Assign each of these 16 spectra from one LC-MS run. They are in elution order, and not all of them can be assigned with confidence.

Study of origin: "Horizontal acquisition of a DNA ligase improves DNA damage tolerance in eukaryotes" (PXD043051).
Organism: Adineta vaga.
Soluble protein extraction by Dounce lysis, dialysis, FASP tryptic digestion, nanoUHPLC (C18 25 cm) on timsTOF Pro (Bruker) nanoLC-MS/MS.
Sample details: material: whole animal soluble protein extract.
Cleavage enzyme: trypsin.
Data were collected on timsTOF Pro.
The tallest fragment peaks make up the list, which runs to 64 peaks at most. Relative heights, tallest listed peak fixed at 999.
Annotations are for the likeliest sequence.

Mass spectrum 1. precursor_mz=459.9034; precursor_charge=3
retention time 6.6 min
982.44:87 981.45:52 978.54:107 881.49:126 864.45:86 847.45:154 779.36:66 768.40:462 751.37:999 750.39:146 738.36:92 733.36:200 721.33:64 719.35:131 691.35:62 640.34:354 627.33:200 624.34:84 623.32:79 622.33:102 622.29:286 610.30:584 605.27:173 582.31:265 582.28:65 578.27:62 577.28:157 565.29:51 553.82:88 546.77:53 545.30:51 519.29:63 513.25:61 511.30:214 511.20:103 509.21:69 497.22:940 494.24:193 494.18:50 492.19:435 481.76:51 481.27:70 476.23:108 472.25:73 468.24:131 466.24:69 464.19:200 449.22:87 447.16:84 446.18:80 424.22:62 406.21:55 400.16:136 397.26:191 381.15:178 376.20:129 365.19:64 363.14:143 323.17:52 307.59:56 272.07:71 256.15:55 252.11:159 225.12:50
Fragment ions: -
Leading candidate: no peptide assigned

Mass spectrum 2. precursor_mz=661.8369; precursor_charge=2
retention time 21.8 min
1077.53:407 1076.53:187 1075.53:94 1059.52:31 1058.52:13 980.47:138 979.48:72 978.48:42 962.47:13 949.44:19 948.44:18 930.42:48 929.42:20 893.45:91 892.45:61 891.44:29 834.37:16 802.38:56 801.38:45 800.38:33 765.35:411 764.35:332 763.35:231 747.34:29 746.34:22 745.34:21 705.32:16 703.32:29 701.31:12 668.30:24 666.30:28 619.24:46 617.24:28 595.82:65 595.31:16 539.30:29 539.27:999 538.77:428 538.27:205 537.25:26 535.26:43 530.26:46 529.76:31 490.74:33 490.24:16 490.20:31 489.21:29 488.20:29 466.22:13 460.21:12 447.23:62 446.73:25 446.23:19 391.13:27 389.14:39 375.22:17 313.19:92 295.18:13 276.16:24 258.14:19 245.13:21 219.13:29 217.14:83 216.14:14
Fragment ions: -
Leading candidate: not identified
A peptide near this m/z would explain some peaks: MIPSKPMC(+57.02)VEK, charge 2, m/z 660.33; its peaks: b2 245.13, y2 276.16, y3 375.22, y4 535.26, y5 666.30, y6 763.35, y7 891.44, y8 978.48, y9 1075.53

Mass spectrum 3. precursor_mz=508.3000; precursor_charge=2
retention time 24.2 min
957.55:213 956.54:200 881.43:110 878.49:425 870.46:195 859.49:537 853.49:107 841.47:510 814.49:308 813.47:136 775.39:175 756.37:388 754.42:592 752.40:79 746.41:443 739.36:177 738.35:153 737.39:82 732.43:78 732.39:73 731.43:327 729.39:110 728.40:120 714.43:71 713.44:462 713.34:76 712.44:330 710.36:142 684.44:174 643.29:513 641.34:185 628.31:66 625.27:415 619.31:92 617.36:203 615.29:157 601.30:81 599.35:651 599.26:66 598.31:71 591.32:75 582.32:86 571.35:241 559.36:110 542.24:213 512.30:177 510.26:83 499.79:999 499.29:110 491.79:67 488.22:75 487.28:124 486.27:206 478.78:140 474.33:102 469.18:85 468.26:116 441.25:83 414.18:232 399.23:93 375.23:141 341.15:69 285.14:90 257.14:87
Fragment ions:
- 399.23: b3
- 468.26: b4-H2O
- 486.27: b4
- 499.29: p-H2O²⁺
- 499.79: p-NH3²⁺
- 571.35: a5
- 582.32: b5-NH3
- 599.35: b5
- 617.36: y5
- 684.44: a6
- 712.44: b6
- 728.40: y6-H2O
- 729.39: y6-NH3
- 746.41: y6
- 841.47: b7
- 859.49: y7
Leading candidate: RIESLIER
Confidence: 75%
Other contenders: RIESLLER (20%)
Leucine and isoleucine cannot be told apart here.
Looks chimeric with: HFEQTLLK, charge 2, m/z 508.28; its peaks: b2 285.14, b3 414.18, y4 474.33, b4 542.24, b5 643.29, y6 731.43, b6 756.37

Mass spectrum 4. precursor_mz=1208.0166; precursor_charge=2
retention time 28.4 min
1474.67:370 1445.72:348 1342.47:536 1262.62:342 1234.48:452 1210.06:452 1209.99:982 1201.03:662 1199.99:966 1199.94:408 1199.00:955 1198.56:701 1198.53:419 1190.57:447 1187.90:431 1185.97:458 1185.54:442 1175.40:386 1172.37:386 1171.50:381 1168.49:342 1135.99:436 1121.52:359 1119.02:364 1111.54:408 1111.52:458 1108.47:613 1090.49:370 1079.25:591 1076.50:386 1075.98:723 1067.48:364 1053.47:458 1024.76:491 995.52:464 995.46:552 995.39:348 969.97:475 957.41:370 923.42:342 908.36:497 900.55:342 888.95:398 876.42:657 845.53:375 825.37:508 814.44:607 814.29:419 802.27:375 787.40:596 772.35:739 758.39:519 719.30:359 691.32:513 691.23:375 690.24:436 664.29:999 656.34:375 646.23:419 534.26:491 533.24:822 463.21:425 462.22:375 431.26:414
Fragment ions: -
Leading candidate: none found

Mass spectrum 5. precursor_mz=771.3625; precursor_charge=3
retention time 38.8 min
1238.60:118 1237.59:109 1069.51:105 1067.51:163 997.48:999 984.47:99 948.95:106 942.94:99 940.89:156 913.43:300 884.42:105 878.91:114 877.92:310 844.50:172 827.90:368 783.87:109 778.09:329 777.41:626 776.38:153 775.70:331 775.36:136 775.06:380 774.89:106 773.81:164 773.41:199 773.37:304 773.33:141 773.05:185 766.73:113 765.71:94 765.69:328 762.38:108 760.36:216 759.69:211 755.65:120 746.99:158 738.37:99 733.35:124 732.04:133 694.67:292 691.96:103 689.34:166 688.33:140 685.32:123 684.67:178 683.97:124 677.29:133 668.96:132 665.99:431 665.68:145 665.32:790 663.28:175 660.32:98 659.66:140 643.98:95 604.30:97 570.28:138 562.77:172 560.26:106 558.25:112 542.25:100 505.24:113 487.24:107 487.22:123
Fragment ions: -
Leading candidate: none found

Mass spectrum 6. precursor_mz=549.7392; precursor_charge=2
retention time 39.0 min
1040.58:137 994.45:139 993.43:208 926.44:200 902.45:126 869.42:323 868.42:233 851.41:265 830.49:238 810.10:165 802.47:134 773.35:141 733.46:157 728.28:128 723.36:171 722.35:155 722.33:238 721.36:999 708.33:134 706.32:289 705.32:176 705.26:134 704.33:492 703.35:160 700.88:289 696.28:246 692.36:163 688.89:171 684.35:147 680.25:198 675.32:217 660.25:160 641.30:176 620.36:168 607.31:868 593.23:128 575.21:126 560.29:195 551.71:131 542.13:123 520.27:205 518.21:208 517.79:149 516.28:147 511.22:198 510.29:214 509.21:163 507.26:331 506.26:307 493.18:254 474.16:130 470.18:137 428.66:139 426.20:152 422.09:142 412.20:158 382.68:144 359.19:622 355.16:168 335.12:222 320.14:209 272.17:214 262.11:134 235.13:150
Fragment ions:
- 359.19: y3
- 426.20: y7-NH3²⁺
- 474.16: b4-H2O
- 506.26: y4
- 575.21: b5-H2O
- 607.31: y5
- 703.35: y6-H2O
- 704.33: y6-NH3
- 721.36: y6
- 851.41: y7-NH3
- 868.42: y7
Leading candidate: DDFNTFPDK
Confidence: 90%

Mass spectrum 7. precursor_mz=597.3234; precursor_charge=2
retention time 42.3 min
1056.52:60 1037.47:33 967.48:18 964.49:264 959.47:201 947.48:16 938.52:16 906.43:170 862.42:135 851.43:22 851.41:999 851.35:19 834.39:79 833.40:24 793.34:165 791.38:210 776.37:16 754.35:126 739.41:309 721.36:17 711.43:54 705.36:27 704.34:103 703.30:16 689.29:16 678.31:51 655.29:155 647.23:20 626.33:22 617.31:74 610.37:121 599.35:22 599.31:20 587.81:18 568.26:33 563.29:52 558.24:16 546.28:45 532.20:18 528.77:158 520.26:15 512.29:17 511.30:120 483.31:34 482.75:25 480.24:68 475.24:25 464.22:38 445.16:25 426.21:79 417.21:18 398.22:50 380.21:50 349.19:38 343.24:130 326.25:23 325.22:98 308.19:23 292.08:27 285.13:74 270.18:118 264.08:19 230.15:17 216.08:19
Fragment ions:
- 230.15: b2
- 270.18: b5²⁺
- 325.22: b3-H2O
- 343.24: b3
- 417.21: y7-H2O²⁺
- 426.21: y7²⁺
- 482.75: y8²⁺
- 568.26: y4
- 655.29: y5
- 739.41: b7-H2O
- 754.35: y6
- 833.40: y7-H2O
- 834.39: y7-NH3
- 851.41: y7
- 947.48: y8-NH3
- 964.49: y8
Leading candidate: TKLPVSMFDR
Confidence: 80%

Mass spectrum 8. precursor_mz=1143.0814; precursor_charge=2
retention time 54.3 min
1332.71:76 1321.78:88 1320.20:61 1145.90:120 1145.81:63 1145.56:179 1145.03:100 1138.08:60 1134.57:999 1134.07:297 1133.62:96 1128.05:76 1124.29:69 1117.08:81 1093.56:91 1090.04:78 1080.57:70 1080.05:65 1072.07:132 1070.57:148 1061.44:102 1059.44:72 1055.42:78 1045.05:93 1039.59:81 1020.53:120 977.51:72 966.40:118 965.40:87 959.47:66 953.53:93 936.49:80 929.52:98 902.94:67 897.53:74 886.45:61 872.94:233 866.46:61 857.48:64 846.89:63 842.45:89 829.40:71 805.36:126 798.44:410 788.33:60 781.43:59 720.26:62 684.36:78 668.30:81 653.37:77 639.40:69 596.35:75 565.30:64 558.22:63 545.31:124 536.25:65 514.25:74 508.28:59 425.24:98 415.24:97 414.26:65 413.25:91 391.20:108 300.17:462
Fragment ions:
- 391.20: b3
- 536.25: b4-H2O
- 545.31: y4
- 668.30: b5
- 788.33: b6-NH3
- 805.36: b6
- 866.46: y16²⁺
- 965.40: b7
- 1134.07: p-H2O²⁺
- 1134.57: p-NH3²⁺
Leading candidate: QYVYNHC(+57.02)PAVAAVGPIEQLR
Confidence: 45%

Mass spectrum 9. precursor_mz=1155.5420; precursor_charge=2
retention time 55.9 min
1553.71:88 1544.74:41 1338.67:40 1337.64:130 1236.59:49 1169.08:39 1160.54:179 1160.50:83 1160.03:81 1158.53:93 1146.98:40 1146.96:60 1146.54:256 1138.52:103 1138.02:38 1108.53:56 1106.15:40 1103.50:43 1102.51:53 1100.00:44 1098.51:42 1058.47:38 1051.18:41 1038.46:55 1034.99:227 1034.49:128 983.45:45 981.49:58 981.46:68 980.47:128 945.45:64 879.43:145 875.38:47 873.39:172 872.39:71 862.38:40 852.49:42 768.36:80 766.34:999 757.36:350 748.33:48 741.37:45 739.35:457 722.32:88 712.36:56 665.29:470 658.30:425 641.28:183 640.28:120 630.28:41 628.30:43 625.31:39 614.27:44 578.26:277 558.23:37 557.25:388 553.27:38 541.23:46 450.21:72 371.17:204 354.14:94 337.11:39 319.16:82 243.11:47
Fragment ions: -
Leading candidate: unknown

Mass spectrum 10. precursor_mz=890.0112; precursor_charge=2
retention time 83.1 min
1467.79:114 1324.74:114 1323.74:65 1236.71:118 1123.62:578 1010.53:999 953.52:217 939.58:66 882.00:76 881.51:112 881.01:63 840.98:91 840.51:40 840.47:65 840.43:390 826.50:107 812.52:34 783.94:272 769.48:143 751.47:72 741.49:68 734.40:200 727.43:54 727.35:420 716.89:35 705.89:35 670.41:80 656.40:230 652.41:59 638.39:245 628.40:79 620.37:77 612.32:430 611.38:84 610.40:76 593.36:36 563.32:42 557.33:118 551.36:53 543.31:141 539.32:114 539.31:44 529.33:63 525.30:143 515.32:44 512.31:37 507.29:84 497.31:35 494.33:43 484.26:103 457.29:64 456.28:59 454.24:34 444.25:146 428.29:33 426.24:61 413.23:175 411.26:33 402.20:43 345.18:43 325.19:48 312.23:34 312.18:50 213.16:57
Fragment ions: -
Leading candidate: no reliable match

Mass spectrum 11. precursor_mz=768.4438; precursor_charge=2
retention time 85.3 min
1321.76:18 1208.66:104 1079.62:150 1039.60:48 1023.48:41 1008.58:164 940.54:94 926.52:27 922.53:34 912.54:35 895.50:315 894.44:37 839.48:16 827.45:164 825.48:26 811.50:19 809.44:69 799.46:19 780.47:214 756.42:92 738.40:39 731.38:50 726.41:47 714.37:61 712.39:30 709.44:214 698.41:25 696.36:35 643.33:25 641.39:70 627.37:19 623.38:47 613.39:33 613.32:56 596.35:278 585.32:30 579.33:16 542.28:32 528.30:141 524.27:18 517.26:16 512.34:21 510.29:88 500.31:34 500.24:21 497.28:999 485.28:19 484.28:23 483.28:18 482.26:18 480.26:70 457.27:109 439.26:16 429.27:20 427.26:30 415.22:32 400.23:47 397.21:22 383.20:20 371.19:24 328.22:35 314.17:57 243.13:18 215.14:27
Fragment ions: -
Leading candidate: no reliable match

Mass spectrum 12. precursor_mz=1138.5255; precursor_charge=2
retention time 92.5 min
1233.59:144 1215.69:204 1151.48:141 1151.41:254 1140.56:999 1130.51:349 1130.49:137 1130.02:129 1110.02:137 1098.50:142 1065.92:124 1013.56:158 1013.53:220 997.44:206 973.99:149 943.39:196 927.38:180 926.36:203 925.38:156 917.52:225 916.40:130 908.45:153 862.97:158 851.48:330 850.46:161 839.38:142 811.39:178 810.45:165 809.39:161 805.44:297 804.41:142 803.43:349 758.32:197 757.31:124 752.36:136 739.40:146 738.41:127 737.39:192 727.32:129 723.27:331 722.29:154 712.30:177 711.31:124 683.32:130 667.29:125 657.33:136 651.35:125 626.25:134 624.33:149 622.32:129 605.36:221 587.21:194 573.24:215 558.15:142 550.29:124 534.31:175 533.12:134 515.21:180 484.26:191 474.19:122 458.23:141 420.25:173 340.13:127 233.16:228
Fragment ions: -
Leading candidate: unidentified

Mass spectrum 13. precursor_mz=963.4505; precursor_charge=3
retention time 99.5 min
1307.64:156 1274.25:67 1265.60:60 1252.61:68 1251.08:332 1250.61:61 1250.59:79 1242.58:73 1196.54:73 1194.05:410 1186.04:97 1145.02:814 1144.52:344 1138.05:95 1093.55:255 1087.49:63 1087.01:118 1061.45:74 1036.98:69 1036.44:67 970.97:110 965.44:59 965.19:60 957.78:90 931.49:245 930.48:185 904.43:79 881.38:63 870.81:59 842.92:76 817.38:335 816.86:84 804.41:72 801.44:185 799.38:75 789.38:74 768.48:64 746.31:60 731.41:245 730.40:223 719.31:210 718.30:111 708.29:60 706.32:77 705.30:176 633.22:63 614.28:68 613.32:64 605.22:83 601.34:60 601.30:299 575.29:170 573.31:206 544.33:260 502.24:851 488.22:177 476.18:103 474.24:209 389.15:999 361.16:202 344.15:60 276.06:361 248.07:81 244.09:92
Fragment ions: -
Leading candidate: unknown

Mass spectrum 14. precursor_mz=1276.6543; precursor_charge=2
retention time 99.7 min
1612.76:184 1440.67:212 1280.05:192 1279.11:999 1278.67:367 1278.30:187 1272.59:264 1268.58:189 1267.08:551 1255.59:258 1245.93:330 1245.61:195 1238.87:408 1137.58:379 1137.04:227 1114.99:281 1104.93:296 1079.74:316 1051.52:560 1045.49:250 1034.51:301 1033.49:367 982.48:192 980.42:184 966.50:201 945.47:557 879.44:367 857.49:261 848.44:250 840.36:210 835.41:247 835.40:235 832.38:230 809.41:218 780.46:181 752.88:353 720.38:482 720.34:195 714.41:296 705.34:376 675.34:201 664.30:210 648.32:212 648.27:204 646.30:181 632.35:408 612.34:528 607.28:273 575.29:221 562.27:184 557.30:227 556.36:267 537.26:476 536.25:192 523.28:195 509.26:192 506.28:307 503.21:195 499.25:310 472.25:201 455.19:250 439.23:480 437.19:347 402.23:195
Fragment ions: -
Leading candidate: unknown
A peptide near this m/z would explain some peaks: LC(+57.02)YVALDFEQEMATAASSSSLEK, charge 2, m/z 1275.59; its peaks: b3 437.19, b4 536.25, b6 720.38, b7 835.40, y9 879.44

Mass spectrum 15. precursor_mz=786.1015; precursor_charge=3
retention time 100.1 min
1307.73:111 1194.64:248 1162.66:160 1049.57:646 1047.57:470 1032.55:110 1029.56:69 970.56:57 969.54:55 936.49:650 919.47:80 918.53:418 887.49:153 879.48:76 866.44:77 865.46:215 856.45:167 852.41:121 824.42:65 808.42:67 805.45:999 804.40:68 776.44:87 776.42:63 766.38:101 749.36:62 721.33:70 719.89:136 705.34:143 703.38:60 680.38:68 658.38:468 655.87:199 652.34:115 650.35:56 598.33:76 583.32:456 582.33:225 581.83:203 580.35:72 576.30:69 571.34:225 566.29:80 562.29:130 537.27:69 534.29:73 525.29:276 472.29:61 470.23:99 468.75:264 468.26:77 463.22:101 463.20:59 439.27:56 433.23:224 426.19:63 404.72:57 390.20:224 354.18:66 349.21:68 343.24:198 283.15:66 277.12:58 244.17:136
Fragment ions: -
Leading candidate: no confident match

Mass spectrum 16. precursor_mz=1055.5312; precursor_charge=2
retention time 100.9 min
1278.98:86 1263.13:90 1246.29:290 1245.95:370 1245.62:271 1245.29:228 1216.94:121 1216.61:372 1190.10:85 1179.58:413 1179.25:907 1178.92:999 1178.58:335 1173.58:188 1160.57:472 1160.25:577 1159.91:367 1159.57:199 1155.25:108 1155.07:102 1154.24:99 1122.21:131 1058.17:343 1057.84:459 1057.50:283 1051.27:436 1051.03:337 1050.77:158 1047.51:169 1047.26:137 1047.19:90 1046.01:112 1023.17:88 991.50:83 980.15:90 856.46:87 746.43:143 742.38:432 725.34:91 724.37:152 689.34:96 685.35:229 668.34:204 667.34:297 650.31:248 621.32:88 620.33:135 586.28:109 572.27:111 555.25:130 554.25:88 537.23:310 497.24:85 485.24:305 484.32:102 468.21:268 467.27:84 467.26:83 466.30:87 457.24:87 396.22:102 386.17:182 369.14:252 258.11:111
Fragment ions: -
Leading candidate: no confident match
A peptide near this m/z would explain some peaks: QEQVSLGPQIAEGELNFGVAHIYASFNDTFVHVTDLSGK, charge 4, m/z 1055.28; its peaks: b2 258.11, b3 386.17, b4 485.24, b5 572.27, y6 620.33, b6 685.35, b7 742.38